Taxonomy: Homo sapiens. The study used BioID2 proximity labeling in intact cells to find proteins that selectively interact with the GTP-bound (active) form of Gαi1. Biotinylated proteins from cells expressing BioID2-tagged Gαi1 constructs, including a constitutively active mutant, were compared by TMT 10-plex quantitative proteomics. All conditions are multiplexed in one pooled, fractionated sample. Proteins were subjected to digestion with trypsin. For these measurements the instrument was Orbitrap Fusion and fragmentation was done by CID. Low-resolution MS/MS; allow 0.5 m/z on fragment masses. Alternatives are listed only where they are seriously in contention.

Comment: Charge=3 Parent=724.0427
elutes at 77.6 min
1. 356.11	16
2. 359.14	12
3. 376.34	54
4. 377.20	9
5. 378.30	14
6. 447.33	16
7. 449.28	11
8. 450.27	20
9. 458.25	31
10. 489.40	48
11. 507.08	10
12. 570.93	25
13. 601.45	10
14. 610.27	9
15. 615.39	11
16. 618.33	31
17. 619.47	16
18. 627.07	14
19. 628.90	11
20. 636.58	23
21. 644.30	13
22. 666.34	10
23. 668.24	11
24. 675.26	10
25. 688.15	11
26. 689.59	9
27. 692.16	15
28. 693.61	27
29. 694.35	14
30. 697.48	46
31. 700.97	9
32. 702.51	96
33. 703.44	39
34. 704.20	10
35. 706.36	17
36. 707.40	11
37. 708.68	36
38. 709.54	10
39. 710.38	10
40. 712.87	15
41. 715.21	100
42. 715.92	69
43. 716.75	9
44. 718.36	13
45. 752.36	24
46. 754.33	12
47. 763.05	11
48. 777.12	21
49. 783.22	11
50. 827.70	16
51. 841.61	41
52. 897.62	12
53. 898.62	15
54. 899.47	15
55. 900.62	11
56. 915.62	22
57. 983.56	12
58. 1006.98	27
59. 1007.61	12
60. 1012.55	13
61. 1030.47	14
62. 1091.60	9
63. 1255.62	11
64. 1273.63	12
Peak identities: 376.34 (y1), 377.20 (y1 M+1), 378.30 (y4^2), 450.27 (b5^2), 458.25 (y5^2), 489.40 (y2), 507.08 (b6^2 or y6-18^2), 570.93 (b7^2 or y7-18^2), 601.45 (y3-17), 615.39 (b3), 618.33 (y3), 619.47 (y3 M+1), 636.58 (y8^2), 708.68 (b9^2), 718.36 (prec-18^3), 752.36 (b4), 777.12 (b10^2), 841.61 (b11^2), 915.62 (y5), 1012.55 (b6), 1030.47 (y6), 1255.62 (b8)
What it could be: {"[TMT6plex]-EQQHFLQDC[Carbamidomethyl]HELK[TMT6plex]": "99%"}
Calculated monoisotopic mass: 2169.1043 Da | Precursor error: +0.9 ppm | Bonds covered: 10 of 12 | Order taken from the database: E1-Q3